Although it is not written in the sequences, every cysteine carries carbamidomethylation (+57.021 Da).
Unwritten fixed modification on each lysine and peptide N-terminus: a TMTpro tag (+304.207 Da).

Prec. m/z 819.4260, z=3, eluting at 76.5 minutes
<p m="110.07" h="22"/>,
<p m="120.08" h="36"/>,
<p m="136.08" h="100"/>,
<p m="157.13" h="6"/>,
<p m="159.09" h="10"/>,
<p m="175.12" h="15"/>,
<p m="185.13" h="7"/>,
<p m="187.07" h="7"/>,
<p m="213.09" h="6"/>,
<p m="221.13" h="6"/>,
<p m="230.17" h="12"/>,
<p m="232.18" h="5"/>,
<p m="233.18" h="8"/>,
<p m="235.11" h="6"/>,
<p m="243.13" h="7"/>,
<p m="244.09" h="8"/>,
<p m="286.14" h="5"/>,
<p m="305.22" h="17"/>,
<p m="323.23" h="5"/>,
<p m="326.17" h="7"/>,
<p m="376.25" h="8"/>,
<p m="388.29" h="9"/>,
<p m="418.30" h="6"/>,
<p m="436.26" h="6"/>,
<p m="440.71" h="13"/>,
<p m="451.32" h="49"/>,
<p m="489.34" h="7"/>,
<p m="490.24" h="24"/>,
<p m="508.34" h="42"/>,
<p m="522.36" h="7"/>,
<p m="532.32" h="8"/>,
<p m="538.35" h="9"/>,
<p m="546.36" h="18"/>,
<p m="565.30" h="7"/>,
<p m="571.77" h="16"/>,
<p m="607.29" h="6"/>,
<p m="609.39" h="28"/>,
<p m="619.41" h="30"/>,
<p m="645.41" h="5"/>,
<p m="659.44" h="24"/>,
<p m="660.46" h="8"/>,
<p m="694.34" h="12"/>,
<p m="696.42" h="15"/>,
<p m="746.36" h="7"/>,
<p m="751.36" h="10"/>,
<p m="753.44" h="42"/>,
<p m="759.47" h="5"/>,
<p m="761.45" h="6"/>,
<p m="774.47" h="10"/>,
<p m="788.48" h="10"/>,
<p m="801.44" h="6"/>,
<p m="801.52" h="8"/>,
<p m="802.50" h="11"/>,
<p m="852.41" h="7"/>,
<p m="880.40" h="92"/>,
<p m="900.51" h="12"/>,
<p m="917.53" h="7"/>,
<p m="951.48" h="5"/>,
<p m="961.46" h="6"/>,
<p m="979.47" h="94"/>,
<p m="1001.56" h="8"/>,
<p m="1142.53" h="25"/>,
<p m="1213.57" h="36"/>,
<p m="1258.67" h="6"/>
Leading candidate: MEEGEVYAIETFGSTGK
Match confidence: 99%
Modified residues: only the fixed ones; Intensity explained: 65%; Backbone bonds with an ion: 15 of 16; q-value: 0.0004; Organism: Homo sapiens; Observed mass: 2455.256 Da
Fragment matches: Y immonium = 136.08, b6 = 979.47, b5 = 880.40, y1 = 451.32, y5 = 753.44, y2 = 508.34, F immonium = 120.08, b8 = 1213.57, y3 = 609.39, b7 = 1142.53, intact tag = 305.22, y4 = 696.42, b3 = 694.34, y6 = 900.51, b4 = 751.36, y7 = 1001.56, int IE = 243.13, a5 = 852.41, int EG = 187.07, b2 = 565.30, int AI = 185.13, int AI-28 = 157.13, b1 = 436.26, b6-18 = 961.46, int YA = 235.11, int GEV = 286.14, a6 = 951.48

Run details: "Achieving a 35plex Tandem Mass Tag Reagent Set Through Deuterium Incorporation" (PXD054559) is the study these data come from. The sample comes from Homo sapiens. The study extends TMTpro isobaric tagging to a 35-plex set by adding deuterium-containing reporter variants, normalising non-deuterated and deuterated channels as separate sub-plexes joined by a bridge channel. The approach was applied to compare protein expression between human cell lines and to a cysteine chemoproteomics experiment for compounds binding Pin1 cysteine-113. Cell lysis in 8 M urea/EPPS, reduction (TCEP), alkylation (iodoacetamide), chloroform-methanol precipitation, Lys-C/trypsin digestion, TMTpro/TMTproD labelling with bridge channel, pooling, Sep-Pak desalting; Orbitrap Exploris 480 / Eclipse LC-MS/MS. Sample conditions: material: cells. The sample was digested using trypsin. Fragment ions were generated by HCD.